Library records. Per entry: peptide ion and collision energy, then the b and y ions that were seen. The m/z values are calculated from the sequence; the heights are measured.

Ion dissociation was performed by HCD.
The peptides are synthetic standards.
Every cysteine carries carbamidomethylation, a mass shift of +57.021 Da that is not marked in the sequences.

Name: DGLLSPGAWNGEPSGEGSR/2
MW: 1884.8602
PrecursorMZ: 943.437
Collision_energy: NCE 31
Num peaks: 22
173.056 22 b2
175.119 103 y1
262.151 18 y2
286.140 797 b3
319.172 179 y3
399.224 200 b4
486.256 160 b5
505.237 35 y5
592.269 29 y6
640.330 21 b7
689.321 978 y7
700.813 999 y14^2
711.367 33 b8
744.329 256 y15^2
818.364 71 y8
875.385 370 y9
989.428 367 y10
1175.508 312 y11
1246.545 78 y12
1303.566 111 y13
1400.619 616 y14
1487.651 163 y15

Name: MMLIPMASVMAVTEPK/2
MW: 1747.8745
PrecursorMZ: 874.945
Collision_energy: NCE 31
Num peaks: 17
147.113 12 y1
244.166 75 y2
263.088 842 b2
376.172 896 b3
474.256 55 y4
489.256 33 b4
573.324 35 y5
586.309 10 b5
630.820 136 y12^2
644.361 43 y6
687.362 30 y13^2
775.402 59 y7
961.502 68 y9
1163.580 50 y11
1260.633 999 y12
1373.717 29 y13
1486.801 10 y14

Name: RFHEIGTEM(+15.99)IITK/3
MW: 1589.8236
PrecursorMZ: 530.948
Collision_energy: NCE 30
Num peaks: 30
147.113 269 y1
221.121 216 b3^2
248.160 310 y2
285.643 999 b4^2
304.177 43 b2
342.185 348 b5^2
361.245 116 y3
370.696 284 b6^2
421.219 63 b7^2
426.231 28 y7^2
441.236 563 b3
474.329 61 y4
485.741 171 b8^2
511.284 42 y9^2
559.258 495 b9^2
570.278 914 b4
615.800 136 b10^2
621.364 129 y5
644.334 51 y11^2
672.342 43 b11^2
683.362 113 b5
722.866 23 b12^2
740.384 112 b6
750.407 171 y6
841.432 32 b7
851.454 134 y7
908.476 572 y8
970.474 29 b8
1021.560 104 y9
1117.510 28 b9

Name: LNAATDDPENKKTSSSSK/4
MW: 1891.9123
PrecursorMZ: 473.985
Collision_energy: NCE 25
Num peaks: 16
147.113 83 y1
228.134 580 b2
299.171 185 b3
398.210 848 y11^3
436.553 200 y12^3
474.895 614 y13^3
508.578 999 y14^3
532.257 878 y15^3
555.936 962 y16^3
593.950 557 y17^3
596.812 648 y11^2
654.326 249 y12^2
711.839 394 y13^2
762.363 897 y14^2
797.881 619 y15^2
798.363 489 b8

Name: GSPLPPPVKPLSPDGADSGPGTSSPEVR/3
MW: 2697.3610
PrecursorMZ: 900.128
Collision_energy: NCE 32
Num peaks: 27
145.061 50 b2
175.119 414 y1
242.114 646 b3
274.187 212 y2
355.198 78 b4
452.250 539 b5
465.238 347 y9^2
493.749 60 y10^2
500.283 332 y4
549.303 160 b6
587.315 152 y5
674.347 299 y6
764.847 212 y16^2
775.394 213 y7
808.363 76 y17^2
832.416 259 y8
885.457 103 b19^2
913.432 122 y19^2
929.469 692 y9
977.479 139 y20^2
986.490 543 y10
1073.522 368 y11
1075.540 169 y22^2
1124.066 999 y23^2
1188.549 250 y12
1316.608 248 y14
1528.687 181 y16

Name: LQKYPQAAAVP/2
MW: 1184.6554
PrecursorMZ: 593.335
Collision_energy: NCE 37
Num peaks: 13
116.071 999 y1
215.139 149 y2
242.150 301 b2
370.245 48 b3
379.713 41 b6^2
415.232 153 b7^2
450.751 92 b8^2
533.308 171 b4
630.361 33 b5
758.420 49 b6
829.457 107 b7
900.494 54 b8
971.531 107 b9

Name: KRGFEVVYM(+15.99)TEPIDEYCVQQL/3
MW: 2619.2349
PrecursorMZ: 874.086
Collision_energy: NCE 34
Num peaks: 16
132.102 677 y1
260.160 924 y2
388.219 255 y3
490.272 175 b8^2
563.789 164 b9^2
618.336 223 b5
678.834 683 b11^2
717.404 601 b6
727.361 322 b12^2
783.903 334 b13^2
816.473 999 b7
841.416 603 b14^2
905.938 802 b15^2
979.536 494 b8
987.469 246 b16^2
1356.662 222 b11

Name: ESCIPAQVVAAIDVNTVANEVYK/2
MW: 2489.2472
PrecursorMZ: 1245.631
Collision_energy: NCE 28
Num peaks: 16
377.113 751 b3
538.287 151 y4
723.367 427 y6
822.436 149 y7
885.413 438 b8
923.483 216 y8
1001.036 408 y19^2
1037.526 505 y9
1136.595 397 y10
1137.594 144 y21^2
1251.622 923 y11
1364.706 922 y12
1435.743 767 y13
1506.780 999 y14
1605.848 873 y15
1704.917 160 y16